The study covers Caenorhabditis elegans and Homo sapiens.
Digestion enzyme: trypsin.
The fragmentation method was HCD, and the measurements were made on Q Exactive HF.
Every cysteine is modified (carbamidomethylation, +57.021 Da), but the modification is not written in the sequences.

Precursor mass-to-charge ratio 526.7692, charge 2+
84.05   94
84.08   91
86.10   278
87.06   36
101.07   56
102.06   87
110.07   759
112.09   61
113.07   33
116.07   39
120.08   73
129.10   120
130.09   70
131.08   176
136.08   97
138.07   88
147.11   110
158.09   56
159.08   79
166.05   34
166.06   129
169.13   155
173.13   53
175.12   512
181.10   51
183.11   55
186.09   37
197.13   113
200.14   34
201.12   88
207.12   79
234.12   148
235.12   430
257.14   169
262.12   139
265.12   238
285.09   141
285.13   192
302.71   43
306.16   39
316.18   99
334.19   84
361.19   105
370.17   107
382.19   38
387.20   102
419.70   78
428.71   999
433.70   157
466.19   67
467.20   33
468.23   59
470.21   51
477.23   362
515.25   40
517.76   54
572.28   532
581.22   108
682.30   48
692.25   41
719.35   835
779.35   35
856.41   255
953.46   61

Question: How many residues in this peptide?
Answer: Peptide length = 9 residues.

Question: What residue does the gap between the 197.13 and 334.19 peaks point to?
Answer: The distance between the peaks is 137.06, which fits the residue mass of histidine (H), 137.06.

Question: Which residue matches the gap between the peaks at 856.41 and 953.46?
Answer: The peaks are 97.05 apart, matching proline (P) with residue mass 97.05.

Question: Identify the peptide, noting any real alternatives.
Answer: VPHFGQPDR
Confidence in the match: near certain, 99%
Other contenders: n/a

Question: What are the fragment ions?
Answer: 84.05 (Q-NH3 immonium) | 101.07 (Q immonium) | 110.07 (H immonium) | 112.09 (R-NH3 immonium) | 120.08 (F immonium) | 158.09 (y1-NH3) | 169.13 (a2) | 175.12 (y1) | 186.09 (int. GQ) | 197.13 (b2) | 207.12 (int. PH-CO) | 235.12 (int. PH) | 257.14 (int. HF-CO) | 285.13 (int. HF) | 316.18 (b3-H2O) | 334.19 (b3) | 370.17 (y3-NH3) | 382.19 (int. PHF) | 387.20 (y3) | 419.70 (y7-H2O²⁺) | 428.71 (y7²⁺) | 468.23 (y8-H2O²⁺) | 470.21 (int. HFGQ) | 477.23 (y8²⁺) | 517.76 (prec-H2O²⁺) | 572.28 (y5) | 719.35 (y6) | 856.41 (y7) | 953.46 (y8)

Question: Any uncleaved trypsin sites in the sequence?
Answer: Zero missed sites.